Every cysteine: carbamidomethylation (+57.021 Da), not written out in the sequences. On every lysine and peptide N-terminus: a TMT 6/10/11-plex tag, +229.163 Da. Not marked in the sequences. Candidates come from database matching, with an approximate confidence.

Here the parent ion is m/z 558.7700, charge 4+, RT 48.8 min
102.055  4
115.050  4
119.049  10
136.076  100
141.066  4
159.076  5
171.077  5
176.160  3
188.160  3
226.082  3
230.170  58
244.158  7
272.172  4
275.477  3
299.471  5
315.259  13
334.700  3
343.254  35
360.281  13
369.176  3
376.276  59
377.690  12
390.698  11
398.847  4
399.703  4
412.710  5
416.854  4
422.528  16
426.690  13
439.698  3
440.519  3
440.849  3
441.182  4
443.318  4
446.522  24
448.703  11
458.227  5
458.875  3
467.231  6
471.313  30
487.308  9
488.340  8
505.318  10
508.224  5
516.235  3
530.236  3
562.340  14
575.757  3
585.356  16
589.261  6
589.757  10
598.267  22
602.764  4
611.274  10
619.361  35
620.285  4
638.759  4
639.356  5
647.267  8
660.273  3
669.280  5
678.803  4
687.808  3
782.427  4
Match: IQNTGDYYDLYGGEK plus a calcium ion in place of two protons (+37.947 Da), site not determined [highly likely]
Source protein: Tyrosine-protein phosphatase non-receptor type 11 (Ptpn11, P35235); Location: 56-70; Organism: Mus musculus; Precursor neutral mass: 2231.051 Da
Fragment matches: 136.076 imm(Y) | 376.276 y1 | 230.170 intact tag | 619.361 y4 | 343.254 b1 | 471.313 b2 | 585.356 b3 | 562.340 y3 | 315.259 a1 | 505.318 y2 | 487.308 y2-H2O | 244.158 y2-H2O 2+ | 159.076 TG internal | 782.427 y5 | 115.050 GG internal | 443.318 a2 | 141.066 TG-H2O internal | 102.055 imm(E) | 678.803 y9-H2O 2+ | 516.235 y7-NH3 2+ | 687.808 y9 2+

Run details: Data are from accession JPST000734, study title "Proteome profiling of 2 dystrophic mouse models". Source species: Mus musculus. Sample details: strain: C57BL/6 background; material: tibialis anterior muscle; health: mixed: healthy and Duchenne muscular dystrophy models; time: 16 weeks of age; multiplexed genotypes: wild type, mdx, mdx52 (3 mice each); fraction: IEF fraction 20. Enzymatic digestion was performed using trypsin. Instrument: Q Exactive (fragmentation by HCD).